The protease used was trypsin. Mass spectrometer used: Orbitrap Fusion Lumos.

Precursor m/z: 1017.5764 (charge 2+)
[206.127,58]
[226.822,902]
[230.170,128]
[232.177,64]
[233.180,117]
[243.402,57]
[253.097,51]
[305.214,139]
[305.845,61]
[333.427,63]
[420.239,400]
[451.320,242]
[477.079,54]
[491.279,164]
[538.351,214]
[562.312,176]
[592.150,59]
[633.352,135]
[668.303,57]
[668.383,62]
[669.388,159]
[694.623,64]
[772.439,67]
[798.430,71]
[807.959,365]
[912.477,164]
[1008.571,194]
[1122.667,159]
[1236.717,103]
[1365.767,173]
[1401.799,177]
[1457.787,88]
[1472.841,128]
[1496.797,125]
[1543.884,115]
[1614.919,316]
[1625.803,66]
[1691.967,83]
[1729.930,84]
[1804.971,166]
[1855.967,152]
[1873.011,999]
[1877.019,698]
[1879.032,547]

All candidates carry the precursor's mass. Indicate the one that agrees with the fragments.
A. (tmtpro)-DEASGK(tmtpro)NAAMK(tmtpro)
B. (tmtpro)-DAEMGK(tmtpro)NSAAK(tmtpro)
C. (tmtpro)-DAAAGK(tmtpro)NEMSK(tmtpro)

The answer is C, (tmtpro)-DAAAGK(tmtpro)NEMSK(tmtpro).

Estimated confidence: near certain
Peak annotations:
420.239: b_1+
807.959: y_10++
1614.919: y_10+
451.320: y_1+
538.351: y_2+
1008.571: precursor-H2O++
1401.799: y_7+
562.312: b_3+
1365.767: b_8+
491.279: b_2+
912.477: y_5+
1122.667: b_6+
669.388: y_3+
305.214: intact tag
633.352: b_4+
1472.841: y_8+
1496.797: b_9+
1543.884: y_9+
1236.717: b_7+
798.430: y_4+
772.439: y_9++